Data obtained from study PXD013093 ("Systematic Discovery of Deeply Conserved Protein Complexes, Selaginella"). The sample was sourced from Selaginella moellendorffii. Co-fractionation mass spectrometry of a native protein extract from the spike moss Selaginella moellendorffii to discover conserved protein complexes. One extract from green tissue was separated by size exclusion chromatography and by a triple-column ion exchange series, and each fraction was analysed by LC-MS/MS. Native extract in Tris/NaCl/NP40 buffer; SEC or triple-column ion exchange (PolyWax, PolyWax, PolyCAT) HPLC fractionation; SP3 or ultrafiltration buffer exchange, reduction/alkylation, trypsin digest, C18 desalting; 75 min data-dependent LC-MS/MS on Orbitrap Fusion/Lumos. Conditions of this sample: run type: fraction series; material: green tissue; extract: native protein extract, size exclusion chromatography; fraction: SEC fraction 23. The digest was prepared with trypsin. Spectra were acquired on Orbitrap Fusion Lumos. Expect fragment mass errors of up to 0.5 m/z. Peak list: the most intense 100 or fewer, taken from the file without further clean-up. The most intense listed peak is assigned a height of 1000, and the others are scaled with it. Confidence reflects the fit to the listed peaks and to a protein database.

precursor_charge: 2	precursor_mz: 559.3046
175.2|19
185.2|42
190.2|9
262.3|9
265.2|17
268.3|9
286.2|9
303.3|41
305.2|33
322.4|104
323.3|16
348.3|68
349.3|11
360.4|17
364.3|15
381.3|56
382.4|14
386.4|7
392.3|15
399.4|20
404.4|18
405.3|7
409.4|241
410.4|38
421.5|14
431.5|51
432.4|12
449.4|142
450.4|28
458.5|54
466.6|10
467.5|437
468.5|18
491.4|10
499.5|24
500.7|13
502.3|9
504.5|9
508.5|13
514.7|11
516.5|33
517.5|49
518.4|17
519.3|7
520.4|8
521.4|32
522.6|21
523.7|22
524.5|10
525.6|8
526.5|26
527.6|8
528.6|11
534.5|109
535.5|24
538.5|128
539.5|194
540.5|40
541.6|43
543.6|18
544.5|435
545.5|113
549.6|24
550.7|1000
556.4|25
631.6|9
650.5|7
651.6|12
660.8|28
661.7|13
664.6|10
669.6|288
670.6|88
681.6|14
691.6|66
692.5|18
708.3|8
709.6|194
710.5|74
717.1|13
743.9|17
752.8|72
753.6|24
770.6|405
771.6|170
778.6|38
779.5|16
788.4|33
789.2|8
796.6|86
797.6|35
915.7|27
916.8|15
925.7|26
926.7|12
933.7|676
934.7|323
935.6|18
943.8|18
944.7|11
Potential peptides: {"ALYTLFSFR": "99%"}
Calculated mass: 1116.5968 Da
Precursor mass error: -1.9 ppm
Cleavages seen: 6 of 8
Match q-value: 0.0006
Neutral mass: 1116.595 Da
Order not shown by the fragments: A1-L2, F8-R9
Peak labels: 322.4 y(2), 409.4 y(3), 556.4 y(4), 669.6 y(5), 770.6 y(6), 933.7 y(7), 467.5 y(7) 2+, 185.2 b(2), 348.3 b(3), 449.4 b(4), 709.6 b(6), 796.6 b(7), 305.2 y(2)-NH3, 538.5 y(4)-H2O, 539.5 y(4)-NH3, 431.5 b(4)-H2O, 544.5 b(5)-H2O, 691.6 b(6)-H2O, 778.6 b(7)-H2O, 925.7 b(8)-H2O, 534.5 a(5), 550.7 parent-H2O 2+, 410.4 y(3) 13C, 432.4 b(4)-H2O 13C, 450.4 b(4) 13C, 540.5 y(4)-NH3 13C, 545.5 b(5)-H2O 13C, 670.6 y(5) 13C, 692.5 b(6)-H2O 13C, 710.5 b(6) 13C, 771.6 y(6) 13C, 779.5 b(7)-H2O 13C, 797.6 b(7) 13C, 926.7 b(8)-H2O 13C, 934.7 y(7) 13C